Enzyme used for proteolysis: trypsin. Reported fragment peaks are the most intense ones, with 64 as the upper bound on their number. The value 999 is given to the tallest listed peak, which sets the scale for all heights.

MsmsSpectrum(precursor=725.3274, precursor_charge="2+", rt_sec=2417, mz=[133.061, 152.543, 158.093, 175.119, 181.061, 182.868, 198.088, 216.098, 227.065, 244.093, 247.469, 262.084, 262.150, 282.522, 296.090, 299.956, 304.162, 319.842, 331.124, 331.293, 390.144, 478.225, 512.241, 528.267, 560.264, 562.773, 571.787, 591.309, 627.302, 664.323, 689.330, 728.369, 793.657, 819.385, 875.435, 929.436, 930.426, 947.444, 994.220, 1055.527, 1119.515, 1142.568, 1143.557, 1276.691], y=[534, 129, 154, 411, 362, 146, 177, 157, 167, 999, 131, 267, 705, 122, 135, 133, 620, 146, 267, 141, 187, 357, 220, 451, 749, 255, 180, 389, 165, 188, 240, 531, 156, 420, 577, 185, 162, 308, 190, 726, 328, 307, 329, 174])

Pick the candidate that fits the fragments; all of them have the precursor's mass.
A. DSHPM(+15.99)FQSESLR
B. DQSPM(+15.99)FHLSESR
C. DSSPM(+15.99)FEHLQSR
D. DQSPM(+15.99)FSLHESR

The answer is B. Series b and y, matched ions: 2 for A, 10 for B, 2 for C and 8 for D.

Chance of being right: 0.99
Ions assigned:
m/z 158.093: y(1)-17
m/z 175.119: y(1)
m/z 216.098: a(2)
m/z 227.065: b(2)-17
m/z 244.093: b(2)
m/z 262.150: y(2)
m/z 331.124: b(3)
m/z 478.225: y(4)
m/z 528.267: y(9)-64^2
m/z 560.264: y(9)^2
m/z 591.309: y(5)
m/z 728.369: y(6)
m/z 875.435: y(7)
m/z 1055.527: y(9)-64
m/z 1119.515: y(9)